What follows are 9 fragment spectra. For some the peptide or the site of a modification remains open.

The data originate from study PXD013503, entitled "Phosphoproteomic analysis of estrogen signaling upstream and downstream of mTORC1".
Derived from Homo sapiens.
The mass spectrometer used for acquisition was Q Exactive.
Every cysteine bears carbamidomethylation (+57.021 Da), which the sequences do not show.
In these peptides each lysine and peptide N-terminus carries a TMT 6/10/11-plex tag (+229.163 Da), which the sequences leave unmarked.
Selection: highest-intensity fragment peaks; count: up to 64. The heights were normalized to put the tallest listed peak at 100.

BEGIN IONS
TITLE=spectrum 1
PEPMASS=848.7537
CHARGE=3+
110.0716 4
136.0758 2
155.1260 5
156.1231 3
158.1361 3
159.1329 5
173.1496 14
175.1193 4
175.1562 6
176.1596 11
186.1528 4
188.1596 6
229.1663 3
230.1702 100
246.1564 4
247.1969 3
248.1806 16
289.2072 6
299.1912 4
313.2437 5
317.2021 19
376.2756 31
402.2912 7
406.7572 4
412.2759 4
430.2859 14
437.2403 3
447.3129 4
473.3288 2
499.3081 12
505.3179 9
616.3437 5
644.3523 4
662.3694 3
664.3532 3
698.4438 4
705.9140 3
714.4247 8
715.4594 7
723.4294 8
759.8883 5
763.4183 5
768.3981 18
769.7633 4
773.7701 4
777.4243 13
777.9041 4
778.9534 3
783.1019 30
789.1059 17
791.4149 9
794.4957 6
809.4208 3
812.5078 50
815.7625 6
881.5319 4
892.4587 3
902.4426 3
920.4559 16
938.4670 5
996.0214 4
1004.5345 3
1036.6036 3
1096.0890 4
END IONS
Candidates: no confident match

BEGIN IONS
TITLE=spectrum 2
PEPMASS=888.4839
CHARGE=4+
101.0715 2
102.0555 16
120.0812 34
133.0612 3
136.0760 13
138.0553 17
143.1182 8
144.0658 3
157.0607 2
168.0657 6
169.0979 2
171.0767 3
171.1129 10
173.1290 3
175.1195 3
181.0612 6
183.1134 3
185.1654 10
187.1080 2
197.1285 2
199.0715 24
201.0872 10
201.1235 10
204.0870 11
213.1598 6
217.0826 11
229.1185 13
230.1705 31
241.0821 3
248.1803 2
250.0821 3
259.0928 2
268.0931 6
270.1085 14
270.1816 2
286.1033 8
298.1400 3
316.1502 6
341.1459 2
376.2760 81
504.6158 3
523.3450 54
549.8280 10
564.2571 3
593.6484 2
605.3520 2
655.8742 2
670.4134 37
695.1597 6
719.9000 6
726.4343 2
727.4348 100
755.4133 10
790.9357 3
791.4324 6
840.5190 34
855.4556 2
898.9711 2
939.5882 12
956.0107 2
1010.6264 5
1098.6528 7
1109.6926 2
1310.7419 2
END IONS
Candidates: {"RTGPAATTLPDGAAAESLVESSEVAVIGFFK as its M+1 isotope": "99%"}
Mods: only the fixed ones
Chemical formula: C153[13C]8H259N37[15N]2O50
Explained intensity: 83%
What each peak is:
376.2760 → y_1
523.3450 → y_2
670.4134 → y_3
727.4348 → y_4
840.5190 → y_5
939.5882 → y_6
1010.6264 → y_7
1109.6926 → y_8
1098.6528 → b_9
549.8280 → b_9++
655.8742 → b_11++
719.9000 → b_13++
755.4133 → b_14++
790.9357 → b_15++
855.4556 → b_16++
898.9711 → b_17++
143.1182 → int VA-CO
169.0979 → int PA
171.1129 → int VA
173.1290 → int SL-CO
183.1134 → int SL-H2O
185.1654 → int LV-CO
199.0715 → int ES-H2O
201.0872 → int AE
201.1235 → int SL
213.1598 → int LV
217.0826 → int ES
229.1185 → int VE
270.1085 → int PDG
270.1816 → int VAV
298.1400 → int VES-H2O
316.1502 → int VES
341.1459 → int PDGA
102.0555 → immonium E
120.0812 → immonium F
230.1705 → cleaved tag
791.4324 → b_15++ 13C

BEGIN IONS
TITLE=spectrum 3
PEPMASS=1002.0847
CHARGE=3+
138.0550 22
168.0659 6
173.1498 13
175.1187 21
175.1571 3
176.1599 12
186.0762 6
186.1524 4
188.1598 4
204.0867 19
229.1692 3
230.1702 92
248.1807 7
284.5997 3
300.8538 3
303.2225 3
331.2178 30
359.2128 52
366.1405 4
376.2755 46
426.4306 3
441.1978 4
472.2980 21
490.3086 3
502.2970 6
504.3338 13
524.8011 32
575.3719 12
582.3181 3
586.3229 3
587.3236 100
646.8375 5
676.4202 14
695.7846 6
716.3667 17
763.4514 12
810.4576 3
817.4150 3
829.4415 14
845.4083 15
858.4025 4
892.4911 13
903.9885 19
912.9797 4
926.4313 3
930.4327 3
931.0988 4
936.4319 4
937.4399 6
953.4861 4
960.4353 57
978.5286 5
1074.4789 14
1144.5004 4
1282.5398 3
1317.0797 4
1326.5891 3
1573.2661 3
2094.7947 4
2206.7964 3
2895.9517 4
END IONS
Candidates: no confident match

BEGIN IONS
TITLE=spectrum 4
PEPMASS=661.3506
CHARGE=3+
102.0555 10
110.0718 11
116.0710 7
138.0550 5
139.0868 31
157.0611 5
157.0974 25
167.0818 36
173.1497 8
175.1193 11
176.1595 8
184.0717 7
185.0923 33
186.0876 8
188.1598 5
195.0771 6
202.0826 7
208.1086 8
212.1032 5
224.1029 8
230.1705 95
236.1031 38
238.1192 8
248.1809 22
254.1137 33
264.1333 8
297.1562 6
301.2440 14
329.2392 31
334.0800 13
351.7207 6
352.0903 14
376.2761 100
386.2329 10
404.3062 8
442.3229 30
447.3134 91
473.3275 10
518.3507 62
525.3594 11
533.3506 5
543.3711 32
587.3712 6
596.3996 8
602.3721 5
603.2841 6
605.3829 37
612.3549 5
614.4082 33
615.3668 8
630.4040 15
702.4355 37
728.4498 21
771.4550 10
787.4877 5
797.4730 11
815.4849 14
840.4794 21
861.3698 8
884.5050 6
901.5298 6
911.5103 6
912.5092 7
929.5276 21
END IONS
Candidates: {"VLTANSNPSS(ph)PSAAK": "90%", "VLTANSNPS(ph)SPSAAK": "5%"}
The doubt is over which residue is modified.
Mods: phosphorylation on S10
Chemical formula: C76[13C]8H143N20[15N]2O30P
Explained intensity: 72%
What each peak is, taking the likeliest candidate:
376.2761 → y_1
447.3134 → y_2
518.3507 → y_3
605.3829 → y_4
702.4355 → y_5
351.7207 → y_5++
329.2392 → b_1
442.3229 → b_2
543.3711 → b_3
614.4082 → b_4
728.4498 → b_5
815.4849 → b_6
929.5276 → b_7
587.3712 → y_4-H2O
771.4550 → y_6-H3PO4
386.2329 → y_6-H3PO4++
525.3594 → b_3-H2O
596.3996 → b_4-H2O
797.4730 → b_6-H2O
911.5103 → b_7-H2O
301.2440 → a_1
787.4877 → a_6
901.5298 → a_7
157.0974 → int PS-CO
167.0818 → int PS-H2O
184.0717 → int NS-H2O
185.0923 → int PS
186.0876 → int AN
202.0826 → int NS
212.1032 → int NP
334.0800 → int PSS(ph)-H2O
352.0903 → int PSS(ph)
230.1705 → cleaved tag
912.5092 → b_7-H2O 13C

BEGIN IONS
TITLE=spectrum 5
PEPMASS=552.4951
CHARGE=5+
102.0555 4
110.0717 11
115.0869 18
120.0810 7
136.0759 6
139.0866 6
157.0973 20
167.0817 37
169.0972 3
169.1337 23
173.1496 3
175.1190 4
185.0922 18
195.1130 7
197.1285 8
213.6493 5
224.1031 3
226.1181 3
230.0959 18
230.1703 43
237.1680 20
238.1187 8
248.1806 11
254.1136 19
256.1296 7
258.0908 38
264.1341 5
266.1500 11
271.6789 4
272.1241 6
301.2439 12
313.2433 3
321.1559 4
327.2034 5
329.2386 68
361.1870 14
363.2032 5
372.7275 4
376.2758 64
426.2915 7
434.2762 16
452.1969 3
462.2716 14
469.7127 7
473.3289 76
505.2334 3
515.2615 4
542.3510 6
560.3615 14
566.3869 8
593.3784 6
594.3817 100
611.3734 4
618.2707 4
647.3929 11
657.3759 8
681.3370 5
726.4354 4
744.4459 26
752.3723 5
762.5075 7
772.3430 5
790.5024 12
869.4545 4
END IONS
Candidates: unidentified

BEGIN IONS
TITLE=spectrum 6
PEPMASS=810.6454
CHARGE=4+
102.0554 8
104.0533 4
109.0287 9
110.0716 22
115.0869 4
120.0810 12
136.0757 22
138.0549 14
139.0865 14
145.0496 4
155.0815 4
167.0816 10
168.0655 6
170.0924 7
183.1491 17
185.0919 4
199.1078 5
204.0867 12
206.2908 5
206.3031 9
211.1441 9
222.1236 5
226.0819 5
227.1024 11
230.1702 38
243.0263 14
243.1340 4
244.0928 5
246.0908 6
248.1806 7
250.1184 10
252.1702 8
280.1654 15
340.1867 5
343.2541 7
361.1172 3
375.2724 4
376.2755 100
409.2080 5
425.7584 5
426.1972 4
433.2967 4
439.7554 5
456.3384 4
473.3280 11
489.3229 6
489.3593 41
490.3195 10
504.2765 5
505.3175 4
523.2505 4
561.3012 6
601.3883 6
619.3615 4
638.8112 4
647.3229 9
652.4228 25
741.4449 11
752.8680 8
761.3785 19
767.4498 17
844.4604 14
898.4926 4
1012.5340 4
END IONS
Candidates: none found

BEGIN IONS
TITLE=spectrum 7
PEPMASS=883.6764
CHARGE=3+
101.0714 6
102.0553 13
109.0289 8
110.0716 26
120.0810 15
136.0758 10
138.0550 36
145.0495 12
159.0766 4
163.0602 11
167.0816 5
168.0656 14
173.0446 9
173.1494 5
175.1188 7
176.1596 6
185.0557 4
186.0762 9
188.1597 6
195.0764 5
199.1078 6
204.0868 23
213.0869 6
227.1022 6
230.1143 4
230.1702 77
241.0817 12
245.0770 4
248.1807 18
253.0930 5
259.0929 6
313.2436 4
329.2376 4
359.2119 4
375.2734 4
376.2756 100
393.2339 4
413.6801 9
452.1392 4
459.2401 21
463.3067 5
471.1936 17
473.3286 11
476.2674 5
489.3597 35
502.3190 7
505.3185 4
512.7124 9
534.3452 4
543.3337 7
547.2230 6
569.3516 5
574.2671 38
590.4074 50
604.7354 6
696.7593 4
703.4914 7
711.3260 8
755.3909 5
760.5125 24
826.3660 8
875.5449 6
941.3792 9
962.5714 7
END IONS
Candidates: none found

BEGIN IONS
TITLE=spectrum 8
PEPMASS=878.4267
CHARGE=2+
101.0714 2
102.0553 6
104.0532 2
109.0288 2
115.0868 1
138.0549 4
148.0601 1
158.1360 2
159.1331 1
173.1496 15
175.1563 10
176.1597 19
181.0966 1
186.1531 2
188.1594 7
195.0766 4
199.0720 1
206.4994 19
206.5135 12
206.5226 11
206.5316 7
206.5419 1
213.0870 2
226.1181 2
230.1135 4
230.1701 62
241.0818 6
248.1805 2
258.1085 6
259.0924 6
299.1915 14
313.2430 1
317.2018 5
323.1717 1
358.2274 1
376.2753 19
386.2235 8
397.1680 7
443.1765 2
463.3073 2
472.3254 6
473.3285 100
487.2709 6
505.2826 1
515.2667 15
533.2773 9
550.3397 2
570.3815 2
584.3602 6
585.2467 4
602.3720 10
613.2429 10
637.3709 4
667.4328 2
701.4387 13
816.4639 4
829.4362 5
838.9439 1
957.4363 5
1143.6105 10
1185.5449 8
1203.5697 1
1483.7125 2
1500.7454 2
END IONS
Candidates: {"S(ph)SEPTEDVEPK": "75%", "SS(ph)EPTEDVEPK": "20%"}
The doubt is over which residue is modified.
What each peak is, taking the likeliest candidate:
376.2753 → y_1
473.3285 → y_2
602.3720 → y_3
701.4387 → y_4
816.4639 → y_5
1143.6105 → y_8
397.1680 → b_1
613.2429 → b_3
584.3602 → y_3-H2O
386.2235 → b_2-H3PO4
515.2667 → b_3-H3PO4
957.4363 → b_7-H3PO4
1185.5449 → b_9-H3PO4
585.2467 → a_3
829.4362 → prec-H3PO4++
443.1765 → int PTED
102.0553 → immonium E
230.1701 → cleaved tag

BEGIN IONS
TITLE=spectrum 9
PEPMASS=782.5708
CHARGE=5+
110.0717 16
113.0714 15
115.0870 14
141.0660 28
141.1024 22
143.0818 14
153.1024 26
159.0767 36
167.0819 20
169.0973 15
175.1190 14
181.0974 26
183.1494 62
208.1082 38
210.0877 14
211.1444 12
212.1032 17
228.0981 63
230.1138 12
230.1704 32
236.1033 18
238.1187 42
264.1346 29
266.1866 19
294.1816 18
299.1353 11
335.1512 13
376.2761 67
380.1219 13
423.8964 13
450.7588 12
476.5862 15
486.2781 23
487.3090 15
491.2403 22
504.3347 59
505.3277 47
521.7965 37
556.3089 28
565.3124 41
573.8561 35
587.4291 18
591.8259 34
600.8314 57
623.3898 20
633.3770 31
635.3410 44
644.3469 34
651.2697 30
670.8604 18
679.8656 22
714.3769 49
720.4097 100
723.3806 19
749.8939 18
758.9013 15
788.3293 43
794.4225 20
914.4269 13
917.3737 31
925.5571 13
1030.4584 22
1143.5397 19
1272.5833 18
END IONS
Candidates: no peptide assigned